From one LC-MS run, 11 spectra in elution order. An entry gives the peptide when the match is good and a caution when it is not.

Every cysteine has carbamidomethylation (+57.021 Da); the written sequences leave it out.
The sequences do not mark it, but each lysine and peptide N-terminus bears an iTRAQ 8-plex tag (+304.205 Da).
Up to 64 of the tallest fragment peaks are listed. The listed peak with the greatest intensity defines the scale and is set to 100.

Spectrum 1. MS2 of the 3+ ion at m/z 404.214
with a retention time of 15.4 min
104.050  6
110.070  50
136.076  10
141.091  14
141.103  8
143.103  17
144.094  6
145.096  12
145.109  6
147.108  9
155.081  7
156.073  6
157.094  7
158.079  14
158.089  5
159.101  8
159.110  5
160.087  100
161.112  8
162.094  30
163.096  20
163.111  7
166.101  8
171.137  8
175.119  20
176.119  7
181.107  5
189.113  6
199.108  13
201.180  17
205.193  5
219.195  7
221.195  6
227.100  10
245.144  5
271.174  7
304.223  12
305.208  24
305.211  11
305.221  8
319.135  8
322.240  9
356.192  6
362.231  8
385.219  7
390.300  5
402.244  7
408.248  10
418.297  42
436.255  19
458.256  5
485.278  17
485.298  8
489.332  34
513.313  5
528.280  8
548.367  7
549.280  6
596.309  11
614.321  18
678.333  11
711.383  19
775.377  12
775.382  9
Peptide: MPEM[Oxidation]NIR (prob. 90%)
Calculated mass: 1209.6153 Da
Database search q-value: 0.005
Protein: AHNAK nucleoprotein (Ahnak, E9Q616)
Precursor neutral mass: 1209.620 Da
Ion assignments: [(104.050, "immonium M"), (175.119, "y1"), (271.174, "y2-NH3"), (305.211, "whole tag"), (385.219, "y3-NH3"), (402.244, "y3"), (436.255, "b1"), (549.280, "y4"), (678.333, "y5"), (711.383, "y6-CH4SO"), (775.377, "y6")]

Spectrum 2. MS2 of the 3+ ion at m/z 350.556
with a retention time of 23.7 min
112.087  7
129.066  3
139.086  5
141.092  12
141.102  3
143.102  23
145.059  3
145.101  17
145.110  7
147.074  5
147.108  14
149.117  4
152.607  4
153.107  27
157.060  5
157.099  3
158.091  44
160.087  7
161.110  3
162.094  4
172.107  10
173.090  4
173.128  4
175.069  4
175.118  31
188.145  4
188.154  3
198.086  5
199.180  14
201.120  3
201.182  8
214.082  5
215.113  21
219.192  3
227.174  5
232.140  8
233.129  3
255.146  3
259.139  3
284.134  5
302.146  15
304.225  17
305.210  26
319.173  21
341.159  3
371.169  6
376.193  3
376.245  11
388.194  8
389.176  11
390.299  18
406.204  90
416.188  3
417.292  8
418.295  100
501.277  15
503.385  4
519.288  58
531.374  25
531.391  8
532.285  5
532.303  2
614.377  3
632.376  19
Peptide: ILLSSGR (prob. 99%)
Calculated mass: 1048.6547 Da
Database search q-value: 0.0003
Protein: T-complex protein 1 subunit beta (Cct2, P80314)
Precursor neutral mass: 1048.646 Da
Ion assignments: [(112.087, "immonium R-NH3"), (145.059, "int. SG"), (147.074, "int. SS-CO"), (157.060, "int. SS-H2O"), (158.091, "y1-NH3"), (160.087, "y3++"), (175.069, "int. SS"), (175.118, "y1"), (199.180, "int. LL-CO"), (215.113, "y2-NH3"), (227.174, "int. LL"), (232.140, "y2"), (302.146, "y3-NH3"), (305.210, "whole tag"), (319.173, "y3"), (388.194, "y4-H2O"), (389.176, "y4-NH3"), (390.299, "a1"), (406.204, "y4"), (418.295, "b1"), (501.277, "y5-H2O"), (503.385, "a2"), (519.288, "y5"), (531.374, "b2"), (632.376, "y6")]

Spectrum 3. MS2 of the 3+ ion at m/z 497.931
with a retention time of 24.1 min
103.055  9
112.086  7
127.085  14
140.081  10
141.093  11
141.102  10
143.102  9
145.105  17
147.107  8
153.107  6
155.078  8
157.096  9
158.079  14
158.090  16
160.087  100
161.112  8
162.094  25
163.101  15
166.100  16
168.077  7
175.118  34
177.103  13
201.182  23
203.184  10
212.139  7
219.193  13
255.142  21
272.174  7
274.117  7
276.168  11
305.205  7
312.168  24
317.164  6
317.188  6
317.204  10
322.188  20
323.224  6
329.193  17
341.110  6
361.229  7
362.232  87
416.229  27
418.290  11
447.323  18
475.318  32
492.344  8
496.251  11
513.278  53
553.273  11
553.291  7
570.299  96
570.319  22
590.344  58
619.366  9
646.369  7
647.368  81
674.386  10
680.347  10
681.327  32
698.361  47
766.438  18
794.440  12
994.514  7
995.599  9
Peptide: GLDGFQGPSGPR (prob. 99%)
Calculated mass: 1490.7784 Da
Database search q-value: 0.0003
Protein: Collagen alpha-2(IV) chain (Col4a2, P08122)
Precursor neutral mass: 1490.771 Da
Ion assignments: [(112.086, "immonium R-NH3"), (158.090, "y1-NH3"), (175.118, "y1"), (255.142, "y2-NH3"), (272.174, "y2"), (312.168, "y3-NH3"), (329.193, "y3"), (362.232, "b1"), (416.229, "y4"), (447.323, "a2"), (475.318, "b2"), (496.251, "y5-NH3"), (513.278, "y5"), (553.273, "y6-NH3"), (570.299, "y6"), (590.344, "b3"), (647.368, "b4"), (680.347, "y7-H2O"), (681.327, "y7-NH3"), (698.361, "y7"), (766.438, "a5"), (794.440, "b5")]

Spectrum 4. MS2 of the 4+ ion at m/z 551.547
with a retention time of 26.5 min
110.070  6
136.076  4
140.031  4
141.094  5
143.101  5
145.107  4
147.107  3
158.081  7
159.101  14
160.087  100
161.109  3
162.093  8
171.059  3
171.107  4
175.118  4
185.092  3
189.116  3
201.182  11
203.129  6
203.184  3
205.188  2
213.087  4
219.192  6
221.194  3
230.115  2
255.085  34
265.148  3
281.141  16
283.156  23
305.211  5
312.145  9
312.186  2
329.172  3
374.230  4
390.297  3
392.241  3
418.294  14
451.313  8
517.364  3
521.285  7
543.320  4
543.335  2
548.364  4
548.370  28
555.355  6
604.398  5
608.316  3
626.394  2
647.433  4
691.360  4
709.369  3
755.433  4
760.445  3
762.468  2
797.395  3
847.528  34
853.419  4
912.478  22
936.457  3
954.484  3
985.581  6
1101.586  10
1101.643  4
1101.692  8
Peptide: SESTSGTTQFIPDPK (prob. 90%)
Calculated mass: 2202.1630 Da
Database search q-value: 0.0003
Protein: MICOS complex subunit Mic27 (Apool, Q78IK4)
Precursor neutral mass: 2202.159 Da
Ion assignments: [(305.211, "whole tag"), (392.241, "b1"), (451.313, "y1"), (521.285, "b2"), (548.370, "y2"), (608.316, "b3"), (691.360, "b4-H2O"), (709.369, "b4"), (760.445, "y4"), (853.419, "b6"), (936.457, "b7-H2O")]

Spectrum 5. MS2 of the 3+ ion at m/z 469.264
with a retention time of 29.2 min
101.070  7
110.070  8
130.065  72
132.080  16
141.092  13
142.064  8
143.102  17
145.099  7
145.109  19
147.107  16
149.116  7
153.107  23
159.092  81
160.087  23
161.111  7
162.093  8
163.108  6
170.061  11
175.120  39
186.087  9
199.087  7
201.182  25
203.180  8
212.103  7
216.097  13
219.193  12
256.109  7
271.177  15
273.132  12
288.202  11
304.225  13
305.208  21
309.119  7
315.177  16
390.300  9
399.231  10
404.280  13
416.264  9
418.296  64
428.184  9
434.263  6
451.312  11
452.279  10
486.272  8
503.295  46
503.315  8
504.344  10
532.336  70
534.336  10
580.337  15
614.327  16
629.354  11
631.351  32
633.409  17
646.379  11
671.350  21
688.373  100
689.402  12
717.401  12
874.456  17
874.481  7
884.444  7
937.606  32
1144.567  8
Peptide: INWGQSQLR (prob. 99%)
Calculated mass: 1404.7781 Da
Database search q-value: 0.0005
Precursor neutral mass: 1404.770 Da
Ion assignments: [(101.070, "immonium Q"), (159.092, "immonium W"), (175.120, "y1"), (186.087, "int. GQ"), (216.097, "int. QS"), (271.177, "y2-NH3"), (288.202, "y2"), (390.300, "a1"), (399.231, "y3-NH3"), (416.264, "y3"), (418.296, "b1"), (486.272, "y4-NH3"), (503.295, "y4"), (504.344, "a2"), (532.336, "b2"), (614.327, "y5-NH3"), (631.351, "y5"), (671.350, "y6-NH3"), (688.373, "y6"), (874.456, "y7")]

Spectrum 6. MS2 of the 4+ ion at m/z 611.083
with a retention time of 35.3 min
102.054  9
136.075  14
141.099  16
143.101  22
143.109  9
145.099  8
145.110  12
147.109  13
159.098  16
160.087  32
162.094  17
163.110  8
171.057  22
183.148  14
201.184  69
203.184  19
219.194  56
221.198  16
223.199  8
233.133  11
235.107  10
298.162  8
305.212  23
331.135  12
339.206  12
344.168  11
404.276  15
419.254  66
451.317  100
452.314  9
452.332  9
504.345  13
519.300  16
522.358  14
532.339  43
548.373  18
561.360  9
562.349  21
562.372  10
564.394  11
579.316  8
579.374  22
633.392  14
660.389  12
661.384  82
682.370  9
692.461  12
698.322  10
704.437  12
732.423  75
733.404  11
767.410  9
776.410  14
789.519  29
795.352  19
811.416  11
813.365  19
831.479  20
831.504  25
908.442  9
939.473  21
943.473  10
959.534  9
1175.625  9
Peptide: NLEAVQTDFSNEPLQK (prob. 99%)
Calculated mass: 2440.3059 Da
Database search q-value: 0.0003
Protein: Guanine nucleotide-exchange factor SEC12 (Preb, Q9WUQ2)
Precursor neutral mass: 2440.303 Da
Ion assignments: [(102.054, "immonium E"), (235.107, "int. FS"), (305.212, "whole tag"), (419.254, "b1"), (451.317, "y1"), (504.345, "a2"), (532.339, "b2"), (562.349, "y2-NH3"), (579.374, "y2"), (633.392, "a3"), (661.384, "b3"), (682.370, "y9-H2O++"), (692.461, "y3"), (732.423, "b4"), (789.519, "y4"), (831.479, "b5"), (959.534, "b6"), (1175.625, "b8")]

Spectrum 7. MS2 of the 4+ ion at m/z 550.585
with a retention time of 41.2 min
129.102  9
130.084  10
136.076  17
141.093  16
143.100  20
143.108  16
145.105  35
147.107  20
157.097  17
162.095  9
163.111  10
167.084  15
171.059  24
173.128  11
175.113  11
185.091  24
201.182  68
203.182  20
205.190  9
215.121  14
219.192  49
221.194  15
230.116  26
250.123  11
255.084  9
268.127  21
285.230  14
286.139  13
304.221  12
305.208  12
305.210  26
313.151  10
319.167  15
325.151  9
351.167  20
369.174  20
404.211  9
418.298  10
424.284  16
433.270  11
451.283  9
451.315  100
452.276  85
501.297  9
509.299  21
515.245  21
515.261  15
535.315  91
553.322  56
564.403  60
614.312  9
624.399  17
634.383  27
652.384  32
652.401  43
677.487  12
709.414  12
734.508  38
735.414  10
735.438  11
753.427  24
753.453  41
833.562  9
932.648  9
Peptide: FTVTPSTTQVVGILK (prob. 99%)
Calculated mass: 2198.3136 Da
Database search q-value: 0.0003
Protein: F-actin-capping protein subunit alpha-2 (Capza2, P47754)
Precursor neutral mass: 2198.311 Da
Ion assignments: [(129.102, "int. VG-CO"), (157.097, "int. VG"), (185.091, "int. PS"), (230.116, "int. TQ"), (268.127, "int. TPS-H2O"), (286.139, "int. TPS"), (305.210, "whole tag"), (424.284, "a1"), (451.315, "y1"), (452.276, "b1"), (515.245, "int. PSTTQ"), (535.315, "b2-H2O"), (553.322, "b2"), (564.403, "y2"), (614.312, "int. PSTTQV"), (624.399, "a3"), (634.383, "b3-H2O"), (652.401, "b3"), (677.487, "y3"), (734.508, "y4"), (735.438, "b4-H2O"), (753.453, "b4"), (833.562, "y5"), (932.648, "y6")]

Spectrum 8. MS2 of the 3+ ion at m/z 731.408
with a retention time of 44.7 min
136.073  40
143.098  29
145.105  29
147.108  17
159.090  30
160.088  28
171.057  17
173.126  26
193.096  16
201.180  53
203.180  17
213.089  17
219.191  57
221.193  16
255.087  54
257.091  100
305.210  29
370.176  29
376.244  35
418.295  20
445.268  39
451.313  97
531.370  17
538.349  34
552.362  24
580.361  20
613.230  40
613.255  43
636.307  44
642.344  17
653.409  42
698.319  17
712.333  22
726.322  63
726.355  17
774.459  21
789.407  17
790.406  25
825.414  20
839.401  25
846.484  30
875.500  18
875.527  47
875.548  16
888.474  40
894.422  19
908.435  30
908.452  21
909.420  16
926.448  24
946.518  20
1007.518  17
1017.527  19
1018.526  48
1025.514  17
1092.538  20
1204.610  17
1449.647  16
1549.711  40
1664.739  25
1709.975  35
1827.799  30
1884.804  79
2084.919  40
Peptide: EM[Oxidation]MLSIINSSITTK (prob. 50%); else EMM[Oxidation]LSIINSSITTK (prob. 40%)
Localization is not certain.
Protein: T-complex protein 1 subunit gamma (Cct3, P80318)
Precursor neutral mass: 2191.202 Da
Ion assignments, taking the likeliest candidate: [(305.210, "whole tag"), (451.313, "y1"), (552.362, "y2"), (653.409, "y3"), (712.333, "b3"), (825.414, "b4"), (894.422, "b5-H2O"), (1007.518, "b6-H2O"), (1025.514, "b6")]

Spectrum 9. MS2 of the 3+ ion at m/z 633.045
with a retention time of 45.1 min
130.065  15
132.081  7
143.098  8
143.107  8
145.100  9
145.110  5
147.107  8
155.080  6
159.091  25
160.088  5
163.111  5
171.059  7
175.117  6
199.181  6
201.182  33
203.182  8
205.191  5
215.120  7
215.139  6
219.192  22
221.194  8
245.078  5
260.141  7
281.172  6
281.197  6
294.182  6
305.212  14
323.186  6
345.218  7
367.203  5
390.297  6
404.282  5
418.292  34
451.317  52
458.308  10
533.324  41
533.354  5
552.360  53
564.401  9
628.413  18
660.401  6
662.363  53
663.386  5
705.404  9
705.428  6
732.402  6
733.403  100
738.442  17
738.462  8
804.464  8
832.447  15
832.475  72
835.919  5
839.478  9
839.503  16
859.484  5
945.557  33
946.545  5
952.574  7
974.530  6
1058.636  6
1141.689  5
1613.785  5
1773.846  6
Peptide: IDEAVLITWTK (prob. 99%)
Calculated mass: 1896.1182 Da
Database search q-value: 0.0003
Protein: Hexokinase-1 (Hk1, P17710)
Precursor neutral mass: 1896.113 Da
Ion assignments: [(159.091, "immonium W"), (215.139, "int. IT"), (245.078, "int. DE"), (305.212, "whole tag"), (390.297, "a1"), (418.292, "b1"), (451.317, "y1"), (533.324, "b2"), (552.360, "y2"), (662.363, "b3"), (705.404, "a4"), (733.403, "b4"), (738.442, "y3"), (832.475, "b5"), (839.503, "y4"), (945.557, "b6"), (952.574, "y5"), (1058.636, "b7"), (1141.689, "b8-H2O")]

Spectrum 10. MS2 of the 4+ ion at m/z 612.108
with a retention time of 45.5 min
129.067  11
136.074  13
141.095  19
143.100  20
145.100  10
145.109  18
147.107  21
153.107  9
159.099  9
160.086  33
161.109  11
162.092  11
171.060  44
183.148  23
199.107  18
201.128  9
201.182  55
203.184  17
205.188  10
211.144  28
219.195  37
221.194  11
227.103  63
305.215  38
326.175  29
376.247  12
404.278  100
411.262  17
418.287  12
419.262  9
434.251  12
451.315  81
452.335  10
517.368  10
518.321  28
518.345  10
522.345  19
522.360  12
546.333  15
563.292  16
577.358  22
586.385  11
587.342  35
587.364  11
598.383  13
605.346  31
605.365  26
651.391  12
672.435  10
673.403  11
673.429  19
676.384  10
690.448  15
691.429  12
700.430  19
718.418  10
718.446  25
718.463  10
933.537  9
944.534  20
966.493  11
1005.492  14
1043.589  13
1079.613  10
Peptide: VNSLPEVLPILNSNEAK (prob. 99%)
Calculated mass: 2444.4100 Da
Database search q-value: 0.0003
Precursor neutral mass: 2444.403 Da
Ion assignments: [(404.278, "b1"), (451.315, "y1"), (518.321, "b2"), (522.360, "y2"), (577.358, "a3"), (587.342, "b3-H2O"), (605.365, "b3"), (651.391, "y3"), (700.430, "b4-H2O"), (718.446, "b4"), (944.534, "b6"), (1043.589, "b7"), (1079.613, "y7")]

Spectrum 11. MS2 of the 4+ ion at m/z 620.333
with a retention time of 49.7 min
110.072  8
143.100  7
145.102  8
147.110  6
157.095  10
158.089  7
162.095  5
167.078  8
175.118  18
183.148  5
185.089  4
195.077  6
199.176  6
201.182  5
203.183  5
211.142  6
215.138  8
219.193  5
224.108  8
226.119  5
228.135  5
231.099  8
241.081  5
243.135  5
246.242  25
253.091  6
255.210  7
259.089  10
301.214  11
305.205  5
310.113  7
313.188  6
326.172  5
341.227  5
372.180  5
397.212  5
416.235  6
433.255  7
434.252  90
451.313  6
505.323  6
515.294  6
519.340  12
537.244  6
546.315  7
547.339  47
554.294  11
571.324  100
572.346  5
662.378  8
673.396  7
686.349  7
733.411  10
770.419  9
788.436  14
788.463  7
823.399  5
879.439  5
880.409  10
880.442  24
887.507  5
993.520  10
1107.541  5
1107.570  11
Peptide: ELPSGVEELLNLGHDPLADR (prob. 99%)
Calculated mass: 2477.3069 Da
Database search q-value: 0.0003
Protein: Major vault protein (Mvp, Q9EQK5)
Precursor neutral mass: 2477.303 Da
Ion assignments: [(110.072, "immonium H"), (157.095, "int. GV"), (158.089, "y1-NH3"), (175.118, "y1"), (183.148, "int. LP-CO"), (185.089, "int. PS"), (211.142, "int. LP"), (228.135, "int. LN"), (241.081, "int. EE-H2O"), (253.091, "int. HD"), (259.089, "int. EE"), (310.113, "int. GHD"), (434.252, "b1"), (519.340, "a2"), (547.339, "b2"), (554.294, "y5-NH3"), (571.324, "y5"), (686.349, "y6"), (770.419, "b5-H2O"), (788.436, "b5"), (823.399, "y7"), (880.442, "y8"), (887.507, "b6"), (993.520, "y9"), (1107.541, "y10")]

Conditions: Biological source: Mus musculus. An isogenic pair of normal and Ras-transformed NIH-3T3 mouse fibroblasts was used to test how three chemically different Hsp90 inhibitors (geldanamycin, PU-H71, pochoxime A) change the proteome, and whether transformed cells are more sensitive. Cells were treated at IC25 doses or with DMSO for 24 h, and the eight conditions were multiplexed with iTRAQ 8-plex in three biological experiments, each fractionated before LC-MS/MS. Conditions of this sample: material: cultured fibroblast cells; time: 24 h treatment; medium: DMEM with 10% fetal bovine serum; mixed in run: normal NIH-3T3 and Ras-transformed NIH-3T3 cells treated with vehicle (DMSO), geldanamycin, PU-H71 or pochoxime A. Enzyme used for proteolysis: trypsin. Spectrometer: TripleTOF 5600.